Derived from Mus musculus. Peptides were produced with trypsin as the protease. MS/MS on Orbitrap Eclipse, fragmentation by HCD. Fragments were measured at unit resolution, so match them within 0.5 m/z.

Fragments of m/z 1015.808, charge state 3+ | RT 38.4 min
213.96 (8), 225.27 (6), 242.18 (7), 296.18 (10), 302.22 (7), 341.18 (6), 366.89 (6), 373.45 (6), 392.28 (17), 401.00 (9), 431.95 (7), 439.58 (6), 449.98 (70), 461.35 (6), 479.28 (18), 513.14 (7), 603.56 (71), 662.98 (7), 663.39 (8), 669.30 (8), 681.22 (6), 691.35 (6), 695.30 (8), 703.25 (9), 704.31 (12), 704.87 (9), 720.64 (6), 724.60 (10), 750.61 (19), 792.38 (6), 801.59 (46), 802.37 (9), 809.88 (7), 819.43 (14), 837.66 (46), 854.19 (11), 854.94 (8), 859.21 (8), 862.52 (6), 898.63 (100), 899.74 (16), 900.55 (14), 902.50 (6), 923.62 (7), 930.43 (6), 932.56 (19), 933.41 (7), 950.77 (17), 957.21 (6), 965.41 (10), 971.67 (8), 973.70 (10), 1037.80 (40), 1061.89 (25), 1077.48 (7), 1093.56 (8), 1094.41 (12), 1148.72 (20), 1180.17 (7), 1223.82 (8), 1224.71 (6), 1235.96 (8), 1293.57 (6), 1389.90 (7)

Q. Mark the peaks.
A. 392.28: b1, 449.98: y8^2, 461.35: b2-18, 479.28: b2, 603.56: y5, 663.39: b4, 704.31: y6, 750.61: b5, 801.59: y7, 837.66: b6, 898.63: y8, 899.74: y8 iso1, 932.56: b7-18, 933.41: b7-18 iso1, 950.77: b7, 1037.80: b8, 1061.89: y9, 1148.72: y10 or y23^2

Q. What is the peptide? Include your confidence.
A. [+304.2071]-SSPSSSLSPGSGGTDSDSSYPPTPTTER
Est. probability: 99%
Competing matches: none in contention

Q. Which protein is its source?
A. Calmin (Clmn, Q8C5W0), residues 150 to 177.

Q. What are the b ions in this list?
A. b1, b2, b4, b5, b6, b7 and b8.